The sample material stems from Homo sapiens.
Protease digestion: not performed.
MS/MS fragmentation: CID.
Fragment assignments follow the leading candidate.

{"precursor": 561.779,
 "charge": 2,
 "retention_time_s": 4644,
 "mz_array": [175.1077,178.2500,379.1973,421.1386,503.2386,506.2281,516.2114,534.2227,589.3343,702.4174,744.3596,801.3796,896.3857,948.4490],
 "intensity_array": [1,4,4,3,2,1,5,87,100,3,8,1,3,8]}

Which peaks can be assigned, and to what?
y2 = 175.1077; y4 = 379.1973; b4 = 421.1386; a5 = 506.2281; b5-H2O = 516.2114; b5 = 534.2227; y6 = 589.3343; y7 = 702.4174; b7 = 744.3596; b8 = 801.3796; b9 = 948.4490

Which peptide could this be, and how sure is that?
* SM(ox)ADIPLGFGV	0.99

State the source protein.
60S ribosome subunit biogenesis protein NIP7 homolog (NIP7, Q9Y221), residues 135 to 145.

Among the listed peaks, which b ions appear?
b4, b5, b7, b8 and b9.

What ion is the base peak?
What appears at m/z 589.3343 is y6, namely the last 6 residues (PLGFGV), charge 1+.